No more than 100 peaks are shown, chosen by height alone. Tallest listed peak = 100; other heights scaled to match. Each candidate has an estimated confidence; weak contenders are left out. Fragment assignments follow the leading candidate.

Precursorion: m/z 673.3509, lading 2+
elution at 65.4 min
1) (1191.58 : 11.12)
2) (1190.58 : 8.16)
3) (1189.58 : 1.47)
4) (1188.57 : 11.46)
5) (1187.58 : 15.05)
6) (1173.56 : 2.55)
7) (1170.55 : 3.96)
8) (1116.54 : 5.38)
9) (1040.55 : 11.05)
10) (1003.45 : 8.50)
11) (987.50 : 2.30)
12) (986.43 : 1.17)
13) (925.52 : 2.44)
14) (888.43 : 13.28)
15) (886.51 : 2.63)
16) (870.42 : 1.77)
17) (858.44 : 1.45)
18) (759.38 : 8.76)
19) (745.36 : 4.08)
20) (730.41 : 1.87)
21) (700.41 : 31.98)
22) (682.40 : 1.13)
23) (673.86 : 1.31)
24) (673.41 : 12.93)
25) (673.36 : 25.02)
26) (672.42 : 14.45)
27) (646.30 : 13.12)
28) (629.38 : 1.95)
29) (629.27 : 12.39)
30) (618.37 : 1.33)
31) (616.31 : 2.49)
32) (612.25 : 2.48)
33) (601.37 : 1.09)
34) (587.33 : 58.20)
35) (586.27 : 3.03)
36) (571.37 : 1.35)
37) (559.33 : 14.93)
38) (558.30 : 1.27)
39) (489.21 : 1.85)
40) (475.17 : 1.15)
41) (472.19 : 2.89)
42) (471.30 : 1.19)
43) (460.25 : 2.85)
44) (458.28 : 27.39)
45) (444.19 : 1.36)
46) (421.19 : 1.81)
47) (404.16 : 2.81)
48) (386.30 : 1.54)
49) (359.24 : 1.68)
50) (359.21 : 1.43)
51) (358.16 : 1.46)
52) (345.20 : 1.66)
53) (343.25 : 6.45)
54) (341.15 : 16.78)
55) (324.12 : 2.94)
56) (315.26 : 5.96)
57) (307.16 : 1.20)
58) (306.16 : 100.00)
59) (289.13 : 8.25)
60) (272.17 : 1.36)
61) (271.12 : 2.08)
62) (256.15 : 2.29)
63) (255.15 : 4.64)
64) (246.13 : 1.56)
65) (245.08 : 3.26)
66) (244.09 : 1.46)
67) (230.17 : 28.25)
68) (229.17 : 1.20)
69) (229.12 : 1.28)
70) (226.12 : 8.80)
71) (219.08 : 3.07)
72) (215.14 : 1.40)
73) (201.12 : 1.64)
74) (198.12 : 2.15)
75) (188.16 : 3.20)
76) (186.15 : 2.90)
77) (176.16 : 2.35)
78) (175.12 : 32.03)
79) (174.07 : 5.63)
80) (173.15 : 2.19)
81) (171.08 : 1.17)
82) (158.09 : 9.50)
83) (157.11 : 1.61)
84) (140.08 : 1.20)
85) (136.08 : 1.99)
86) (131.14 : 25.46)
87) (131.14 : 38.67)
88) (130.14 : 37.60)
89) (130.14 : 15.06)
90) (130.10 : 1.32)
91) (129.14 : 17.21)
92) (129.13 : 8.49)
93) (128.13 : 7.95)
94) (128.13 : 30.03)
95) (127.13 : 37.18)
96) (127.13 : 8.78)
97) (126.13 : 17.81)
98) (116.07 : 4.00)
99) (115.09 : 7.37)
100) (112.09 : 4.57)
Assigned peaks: y1 175.12 | y2 306.16 | y3 421.19 | y5 646.30 | y6 759.38 | y7 888.43 | y8 1003.45 | b1 343.25 | b2 458.28 | b3 587.33 | b4 700.41 | b6 925.52 | b7 1040.55 | y1-H2O 157.11 | y1-NH3 158.09 | y2-NH3 289.13 | y3-NH3 404.16 | y5-NH3 629.27 | y7-H2O 870.42 | y8-NH3 986.43 | b4-H2O 682.40 | a1 315.26 | a3 559.33 | a4 672.42 | p^2 673.36 | int PQ-CO 198.12 | int PQ 226.12 | int QD 244.09 | int DE 245.08 | int PQD 341.15 | int DEI 358.16 | int PQDM 472.19 | imm(R-NH3) 112.09 | cleaved tag 230.17 | reporter 126.13 | reporter 127.13 | reporter 127.13 | reporter 128.13 | reporter 128.13 | reporter 129.13 | reporter 129.14 | reporter 130.14 | reporter 130.14 | reporter 131.14 | reporter 131.14 | y2 isotope 307.16 | p^2 isotope 673.86
Interpretation: [TMT6plex]-LDEIPQDMR [0.99]
PTMs: a TMT 6/10/11-plex tag on the N-terminus
Precursor mass error: -2.8 ppm
Matched intensity: 81%
Bond coverage: 7 of 8
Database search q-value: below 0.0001
From protein: Elongation factor G, mitochondrial (mEFG1, Q9VM33)
Position in protein: 231-239

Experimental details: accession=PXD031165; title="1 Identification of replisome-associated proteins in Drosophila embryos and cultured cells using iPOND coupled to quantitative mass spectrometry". The sample is from Drosophila melanogaster. The sample: extract: iPOND streptavidin pull-down of EdU-labelled nascent chromatin; multiplexed conditions: EdU pulse and thymidine chase replicates. Protease: trypsin. Fragmentation technique: HCD.